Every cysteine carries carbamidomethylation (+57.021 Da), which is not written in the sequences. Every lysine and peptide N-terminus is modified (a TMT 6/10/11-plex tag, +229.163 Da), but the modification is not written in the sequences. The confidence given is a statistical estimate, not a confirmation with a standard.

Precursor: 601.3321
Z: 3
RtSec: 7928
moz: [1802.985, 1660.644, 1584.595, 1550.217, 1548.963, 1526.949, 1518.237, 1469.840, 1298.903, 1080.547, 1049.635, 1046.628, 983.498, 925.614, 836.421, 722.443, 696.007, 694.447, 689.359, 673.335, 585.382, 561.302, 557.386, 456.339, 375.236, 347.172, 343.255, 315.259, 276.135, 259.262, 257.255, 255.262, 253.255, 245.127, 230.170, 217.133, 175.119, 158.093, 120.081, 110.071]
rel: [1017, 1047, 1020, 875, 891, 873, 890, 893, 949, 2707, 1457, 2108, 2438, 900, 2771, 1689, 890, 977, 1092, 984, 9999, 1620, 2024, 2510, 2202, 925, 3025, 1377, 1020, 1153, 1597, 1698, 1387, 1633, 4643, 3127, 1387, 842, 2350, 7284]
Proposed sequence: LLEHPFFQADLSR - secure, 99%
Chemical formula: C81[13C]4H129N20[15N]O22
Monoisotopic mass: 1800.9726 Da
Error: +1.1 ppm
Explained intensity: 70%
Bonds covered: 10 of 12
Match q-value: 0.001
Protein match: Mitogen-activated protein kinase kinase kinase kinase 3 (MGAL_10B049244, A0A8B6GB19)
Order not fixed by the main ion series: A9-D10, L11-S12
Fragment matches: 585.382 -> b3, 110.071 -> imm(H), 230.170 -> tag ion, 343.255 -> b1, 836.421 -> y7, 1080.547 -> y9, 456.339 -> b2, 983.498 -> y8, 120.081 -> imm(F), 375.236 -> y3, 557.386 -> a3, 722.443 -> b4, 245.127 -> y2-NH3, 561.302 -> y5, 175.119 -> y1, 315.259 -> a1, 689.359 -> y6, 276.135 -> int FQ, 694.447 -> a4, 347.172 -> int FQA, 158.093 -> y1-NH3

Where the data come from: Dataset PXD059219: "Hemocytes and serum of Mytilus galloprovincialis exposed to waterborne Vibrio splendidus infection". Source species: Mytilus galloprovincialis. Conditions of this sample: run type: fraction series; material: hemocytes; tmt mix: 5 control and 5 Vibrio splendidus infected pools; fraction: high pH fraction 7. Protease: trypsin. The instrument was LTQ Orbitrap Elite.